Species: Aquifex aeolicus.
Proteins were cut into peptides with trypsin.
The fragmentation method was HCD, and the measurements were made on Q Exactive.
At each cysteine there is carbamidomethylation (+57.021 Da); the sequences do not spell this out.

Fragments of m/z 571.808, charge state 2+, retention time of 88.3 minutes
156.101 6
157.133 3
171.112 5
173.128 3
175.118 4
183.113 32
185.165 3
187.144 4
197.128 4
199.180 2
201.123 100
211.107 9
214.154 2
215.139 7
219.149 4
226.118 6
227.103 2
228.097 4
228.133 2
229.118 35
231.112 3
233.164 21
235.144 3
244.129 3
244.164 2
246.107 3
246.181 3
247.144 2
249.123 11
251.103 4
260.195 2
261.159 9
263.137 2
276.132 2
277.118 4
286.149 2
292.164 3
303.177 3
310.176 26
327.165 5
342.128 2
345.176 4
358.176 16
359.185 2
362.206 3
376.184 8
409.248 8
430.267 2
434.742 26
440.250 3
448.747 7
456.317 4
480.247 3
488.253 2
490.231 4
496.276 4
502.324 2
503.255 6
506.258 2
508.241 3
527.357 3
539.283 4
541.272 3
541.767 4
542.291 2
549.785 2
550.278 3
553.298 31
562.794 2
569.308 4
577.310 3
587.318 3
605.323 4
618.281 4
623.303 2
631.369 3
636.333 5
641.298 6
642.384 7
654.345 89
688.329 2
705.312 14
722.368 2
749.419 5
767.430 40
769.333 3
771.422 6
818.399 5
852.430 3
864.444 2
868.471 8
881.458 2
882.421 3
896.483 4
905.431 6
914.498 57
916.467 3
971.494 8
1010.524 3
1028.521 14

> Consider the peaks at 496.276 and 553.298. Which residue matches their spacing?
The gap comes to 57.022. The residue that fits is glycine (G), residue mass 57.021.

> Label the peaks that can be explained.
- 310.176: y2+
- 409.248: y3+
- 496.276: y4+
- 553.298: y5+
- 654.345: y6+
- 767.430: y7+
- 914.498: y8+
- 229.118: b2+
- 376.184: b3+
- 292.164: y2-H2O+
- 636.333: y6-H2O+
- 749.419: y7-H2O+
- 896.483: y8-H2O+
- 448.747: y8-H2O++
- 211.107: b2-H2O+
- 358.176: b3-H2O+
- 201.123: a2+
- 187.144: LT-CO internal
- 197.128: LT-H2O internal
- 215.139: LT internal
- 219.149: VF-CO internal
- 226.118: GSV-H2O internal
- 228.097: TGS-H2O internal
- 233.164: FL-CO internal
- 235.144: VY-CO internal
- 244.129: GSV internal
- 246.107: TGS internal
- 247.144: VF internal
- 261.159: FL internal
- 263.137: VY internal
- 345.176: TGSV internal
- 362.206: FLT internal

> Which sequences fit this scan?
#1 EVFLTGSVYK (confidence 0.99)

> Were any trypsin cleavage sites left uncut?
No.

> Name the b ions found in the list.
b2 and b3.

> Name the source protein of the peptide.
Diaminopimelate epimerase (dapF, O67693), residues 257 to 266.

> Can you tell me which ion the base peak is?
m/z 201.123 is a2+: the first 2 residues (EV), charge 1+, minus CO.